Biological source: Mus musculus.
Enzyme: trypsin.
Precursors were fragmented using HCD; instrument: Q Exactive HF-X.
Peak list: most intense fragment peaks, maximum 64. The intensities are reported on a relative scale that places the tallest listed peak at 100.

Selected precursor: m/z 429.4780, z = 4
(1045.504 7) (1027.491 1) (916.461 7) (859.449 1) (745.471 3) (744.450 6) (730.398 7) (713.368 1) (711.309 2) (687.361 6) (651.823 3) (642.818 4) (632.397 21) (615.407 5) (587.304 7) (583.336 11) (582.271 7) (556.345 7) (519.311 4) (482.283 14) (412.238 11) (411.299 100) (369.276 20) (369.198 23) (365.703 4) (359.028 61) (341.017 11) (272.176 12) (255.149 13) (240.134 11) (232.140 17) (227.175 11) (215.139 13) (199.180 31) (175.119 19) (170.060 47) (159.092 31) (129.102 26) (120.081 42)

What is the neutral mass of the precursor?
1713.883 Da, i.e. (m/z − 1.00728) × 4.

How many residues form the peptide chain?
14 residues long.

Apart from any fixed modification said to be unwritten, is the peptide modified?
No, there is none to report.

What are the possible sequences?
WLIEKEGEFTLHGR
Confidence: confident, 99%
Other contenders: n/a

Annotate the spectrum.
F immonium at 120.081, W immonium at 159.092, y3 at 369.198, y1 at 175.119, y2 at 232.140, y4 at 482.283, a2 at 272.176, y10^2 at 587.304, y6 at 730.398, y9 at 1045.504, y8 at 916.461, y11-H2O^2 at 642.818, y6^2 at 365.703, y11^2 at 651.823, y6-NH3 at 713.368, y9-H2O at 1027.491

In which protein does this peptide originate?
Non-structural maintenance of chromosomes element 1 homolog (Nsmce1, Q9D720), residues 158 to 171.

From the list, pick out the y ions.
y1, y2, y3, y4, y6, y8, y9, y10 and y11.

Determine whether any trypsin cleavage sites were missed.
1, on the C-terminal side of K5.

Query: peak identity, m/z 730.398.
m/z 730.398 is labelled y6, which refers to the last 6 residues (FTLHGR), charge 1+.